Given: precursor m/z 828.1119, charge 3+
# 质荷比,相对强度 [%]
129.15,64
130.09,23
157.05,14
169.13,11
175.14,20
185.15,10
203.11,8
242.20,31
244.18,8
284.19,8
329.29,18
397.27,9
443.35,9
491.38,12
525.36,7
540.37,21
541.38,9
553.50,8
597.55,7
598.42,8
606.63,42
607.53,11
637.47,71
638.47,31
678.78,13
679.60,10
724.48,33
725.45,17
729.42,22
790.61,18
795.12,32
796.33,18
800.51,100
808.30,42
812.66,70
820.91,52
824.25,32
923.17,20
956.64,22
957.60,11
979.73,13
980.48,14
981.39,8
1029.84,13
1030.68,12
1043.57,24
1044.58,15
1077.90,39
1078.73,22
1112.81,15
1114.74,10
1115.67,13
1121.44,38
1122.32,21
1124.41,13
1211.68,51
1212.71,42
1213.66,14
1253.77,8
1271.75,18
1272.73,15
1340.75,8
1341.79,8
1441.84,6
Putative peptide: LKSPVLSNTTTEPASTMSPPPAKK
Certainty: confident, 99%
Not ruled out: none
Mods: none; Monoisotopic mass: 2481.3149 Da; Precursor error: -0.4 ppm; From protein: Ubiquitin carboxyl-terminal hydrolase 36 (USP36, Q9P275); Position in protein: 665-688; Species: Homo sapiens; Neutral mass: 2481.314 Da
Ion assignments:
mz,ion
443.35,y4+
540.37,y5+
637.47,y6+
724.48,y7+
956.64,y9+
1043.57,y10+
1211.68,y12+
606.63,y12++
1340.75,y13+
1441.84,y14+
923.17,y18++
979.73,y19++
1077.90,y21++
1121.44,y22++
790.61,y23+++
242.20,b2+
329.29,b3+
525.36,b5+
1271.75,b12+
129.15,y1-H2O+
597.55,y12-H2O++
1114.74,y11+ or a11+
541.38,y5+ isotope
957.60,y9+ isotope
1044.58,y10+ isotope
1212.71,y12+ isotope
1272.73,b12+ isotope
1341.79,y13+ isotope

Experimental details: Organism: Homo sapiens. The study asks which proteins associate with the CTP synthetase CTPS1. GFP-tagged CTPS1 or GFP alone was stably expressed in CTPS1-knockout HEK293T cells and pulled down with anti-GFP beads for interactor identification by LC-MS/MS, with four independent samples per bait. The sample: strain: HEK293T; material: cells; extract: GFP-Trap immunoprecipitate, on-bead tryptic digest. The protein sample was treated with trypsin for digestion. Which instrument and fragmentation? Orbitrap Fusion and HCD. Fragment masses are of low resolution, good to about 0.5 m/z.